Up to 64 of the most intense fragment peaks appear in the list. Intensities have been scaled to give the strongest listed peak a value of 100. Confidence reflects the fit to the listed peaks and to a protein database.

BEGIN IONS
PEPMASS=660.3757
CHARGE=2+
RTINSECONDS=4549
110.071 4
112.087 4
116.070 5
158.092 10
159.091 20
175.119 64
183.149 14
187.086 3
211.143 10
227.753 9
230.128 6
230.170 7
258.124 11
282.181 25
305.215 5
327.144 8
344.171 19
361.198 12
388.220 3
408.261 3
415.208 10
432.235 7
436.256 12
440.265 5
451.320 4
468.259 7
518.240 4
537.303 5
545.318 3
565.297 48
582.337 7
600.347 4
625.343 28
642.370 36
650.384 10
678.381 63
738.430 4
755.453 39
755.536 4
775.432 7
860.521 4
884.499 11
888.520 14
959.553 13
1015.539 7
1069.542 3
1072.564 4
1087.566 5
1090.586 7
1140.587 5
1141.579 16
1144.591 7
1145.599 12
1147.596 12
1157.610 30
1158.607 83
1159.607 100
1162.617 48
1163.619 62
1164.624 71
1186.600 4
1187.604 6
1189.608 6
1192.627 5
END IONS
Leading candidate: [TMTpro]-MEIPIAWR - confident, 99%
Chemical formula: C55[13C]7H99N13[15N]2O14S | Monoisotopic mass: 1318.7392 Da | Matched intensity: 48% | Cleavages seen: 7 of 7 | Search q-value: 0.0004 | Organism: Homo sapiens
What each peak is:
175.12,y1
361.20,y2
432.24,y3
545.32,y4
642.37,y5
755.45,y6
884.50,y7
436.26,b1
565.30,b2
678.38,b3
775.43,b4
888.52,b5
959.55,b6
158.09,y1-NH3
344.17,y2-NH3
415.21,y3-NH3
625.34,y5-NH3
738.43,y6-NH3
408.26,a1
537.30,a2
650.38,a3
860.52,a5
183.15,internal IP-CO
211.14,internal IP
230.13,internal AW-CO
258.12,internal AW
282.18,internal PIA
468.26,internal PIAW
112.09,immonium R-NH3
159.09,immonium W
305.22,cleaved tag

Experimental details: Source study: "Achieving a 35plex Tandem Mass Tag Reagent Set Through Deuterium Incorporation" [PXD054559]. Sample organism: Homo sapiens. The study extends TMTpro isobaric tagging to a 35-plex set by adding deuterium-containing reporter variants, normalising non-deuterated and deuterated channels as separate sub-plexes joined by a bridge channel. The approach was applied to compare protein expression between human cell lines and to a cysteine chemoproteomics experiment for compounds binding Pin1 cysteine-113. Experimental condition: material: cells. Digestion was done with trypsin. Fragmentation type: HCD.